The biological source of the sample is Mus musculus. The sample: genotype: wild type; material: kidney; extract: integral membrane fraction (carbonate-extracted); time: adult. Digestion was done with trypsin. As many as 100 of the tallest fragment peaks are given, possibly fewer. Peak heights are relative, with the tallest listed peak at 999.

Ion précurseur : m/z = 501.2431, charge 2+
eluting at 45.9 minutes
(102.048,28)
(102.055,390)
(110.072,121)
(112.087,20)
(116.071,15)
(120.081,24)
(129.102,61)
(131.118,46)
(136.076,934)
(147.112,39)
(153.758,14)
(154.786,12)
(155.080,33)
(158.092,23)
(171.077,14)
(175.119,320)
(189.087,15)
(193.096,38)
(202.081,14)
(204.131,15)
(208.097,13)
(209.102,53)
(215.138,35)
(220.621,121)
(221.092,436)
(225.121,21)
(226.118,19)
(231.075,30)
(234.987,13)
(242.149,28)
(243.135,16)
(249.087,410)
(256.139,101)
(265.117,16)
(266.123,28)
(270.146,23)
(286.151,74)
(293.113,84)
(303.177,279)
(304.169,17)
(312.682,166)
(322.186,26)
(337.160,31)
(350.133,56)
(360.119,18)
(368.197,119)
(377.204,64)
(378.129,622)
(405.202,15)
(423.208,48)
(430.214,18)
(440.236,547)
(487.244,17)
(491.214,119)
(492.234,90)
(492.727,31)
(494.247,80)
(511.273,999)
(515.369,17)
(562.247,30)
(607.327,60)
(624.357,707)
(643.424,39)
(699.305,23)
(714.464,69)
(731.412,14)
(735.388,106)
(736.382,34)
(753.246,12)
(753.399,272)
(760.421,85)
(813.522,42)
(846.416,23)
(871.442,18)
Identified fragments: y1 +R = 175.12 | y2 +Q = 303.18 | y3 +H = 440.24 | y4 +A = 511.27 | y4²⁺ = 256.14 | y5 +L = 624.36 | y5²⁺ = 312.68 | y6 +E = 753.40 | y6²⁺ = 377.20 | b2 +[+27.9949]-GY = 249.09 | b3 +E = 378.13 | b4 +L = 491.21 | b5 +A = 562.25 | b6 +H = 699.31 | y1-NH3 = 158.09 | y2-NH3 = 286.15 | y3-NH3 = 423.21 | y4-NH3 = 494.25 | y5-NH3 = 607.33 | y5-NH3²⁺ = 304.17 | y6-H2O = 735.39 | y6-H2O²⁺ = 368.20 | b2-H2O = 231.08 | b3-H2O = 360.12 | a2 = 221.09 | a3 = 350.13 | p-H2O²⁺ = 492.23 | p-NH3²⁺ = 492.73 | AH internal = 209.10 | EL-CO internal = 215.14 | EL-H2O internal = 225.12 | EL internal = 243.14 | YE-CO internal = 265.12 | HQ internal = 266.12 | YE internal = 293.11 | LAH internal = 322.19 | AHQ internal = 337.16 | Imm-E = 102.06 | Imm-H = 110.07 | Imm-R-NH3 = 112.09 | Imm-Y = 136.08
Top candidate: [+27.9949]-GYELAHQR 85%
Monoisotopic mass: 1000.4726 Da
Precursor error: -1.0 ppm
Cleavages seen: 6 of 7
Species: Mus musculus
Observed mass: 1000.472 Da
Order taken from the database: G1-Y2